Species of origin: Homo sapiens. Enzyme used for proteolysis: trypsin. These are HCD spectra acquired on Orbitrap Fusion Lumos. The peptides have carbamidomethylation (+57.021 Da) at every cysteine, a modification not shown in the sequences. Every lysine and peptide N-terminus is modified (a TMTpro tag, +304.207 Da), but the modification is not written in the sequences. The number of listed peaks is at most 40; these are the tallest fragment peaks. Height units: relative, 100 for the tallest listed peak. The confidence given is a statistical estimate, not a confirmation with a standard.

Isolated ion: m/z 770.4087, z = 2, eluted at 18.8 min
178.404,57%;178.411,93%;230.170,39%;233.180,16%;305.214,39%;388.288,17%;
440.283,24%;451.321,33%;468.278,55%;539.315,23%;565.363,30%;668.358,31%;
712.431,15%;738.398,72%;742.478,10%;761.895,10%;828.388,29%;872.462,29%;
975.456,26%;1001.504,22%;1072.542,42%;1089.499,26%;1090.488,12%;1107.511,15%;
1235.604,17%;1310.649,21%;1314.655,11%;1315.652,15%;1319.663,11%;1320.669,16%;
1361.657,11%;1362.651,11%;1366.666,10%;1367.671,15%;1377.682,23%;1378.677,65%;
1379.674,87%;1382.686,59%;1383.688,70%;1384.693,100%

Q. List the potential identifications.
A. YAECFNK
Match confidence: 99%
Other contenders: none

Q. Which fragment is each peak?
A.
| m/z | ion |
|---|---|
| 468.278 | b1 |
| 1072.542 | y6 |
| 305.214 | whole tag |
| 451.321 | y1 |
| 668.358 | b3 |
| 565.363 | y2 |
| 872.462 | y4 |
| 828.388 | b4 |
| 1089.499 | b6 |
| 975.456 | b5 |
| 440.283 | a1 |
| 539.315 | b2 |
| 1001.504 | y5 |
| 712.431 | y3 |
| 761.895 | parent-17^2 |